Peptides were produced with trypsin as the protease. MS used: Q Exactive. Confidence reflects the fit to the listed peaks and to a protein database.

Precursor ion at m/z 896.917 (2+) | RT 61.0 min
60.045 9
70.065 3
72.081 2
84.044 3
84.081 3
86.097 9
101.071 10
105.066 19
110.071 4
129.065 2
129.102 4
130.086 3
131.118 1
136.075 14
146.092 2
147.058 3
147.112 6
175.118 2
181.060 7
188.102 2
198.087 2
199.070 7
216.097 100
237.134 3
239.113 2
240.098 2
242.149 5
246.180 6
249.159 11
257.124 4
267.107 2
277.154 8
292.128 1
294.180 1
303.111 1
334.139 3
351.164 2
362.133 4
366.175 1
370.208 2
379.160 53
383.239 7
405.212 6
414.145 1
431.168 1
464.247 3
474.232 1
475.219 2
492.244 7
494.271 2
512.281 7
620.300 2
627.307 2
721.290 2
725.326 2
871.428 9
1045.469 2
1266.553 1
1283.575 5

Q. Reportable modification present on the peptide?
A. Yes, namely propionamide on C7.

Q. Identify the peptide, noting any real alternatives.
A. SQYLQQC(pam)PFDEHVK
ID confidence: very strong, 99%

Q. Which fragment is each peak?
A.
a1+: 60.045
P immonium: 70.065
V immonium: 72.081
E-H2O immonium: 84.044
K-NH3 immonium: 84.081
L/I immonium: 86.097
Q immonium: 101.071
H immonium: 110.071
y1-H2O+: 129.102
y1-NH3+: 130.086
Y immonium: 136.075
y1+: 147.112
a2+: 188.102
b2-H2O+: 198.087
b2-NH3+: 199.070
b2+: 216.097
int(HV): 237.134
int(EH-CO): 239.113
int(LQ): 242.149
y2+: 246.180
int(YL-CO): 249.159
int(QQ): 257.124
int(EH): 267.107
int(YL): 277.154
int(QY): 292.128
int(QC(pam)): 303.111
a3+: 351.164
b3-NH3+: 362.133
int(EHV): 366.175
int(LQQ): 370.208
b3+: 379.160
y3+: 383.239
int(QYL): 405.212
int(QQC(pam)): 431.168
a4+: 464.247
b4-H2O+: 474.232
b4-NH3+: 475.219
b4+: 492.244
y4-H2O+: 494.271
y4+: 512.281
b5+: 620.300
y5+: 627.307
int(PFDEHV): 725.326
y7+: 871.428
y8+: 1045.469
y10-H2O+: 1283.575

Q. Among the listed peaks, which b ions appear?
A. b2, b3, b4 and b5.

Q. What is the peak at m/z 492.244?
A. It is b4+ at m/z 492.244: the first 4 residues (SQYL), charge 1+.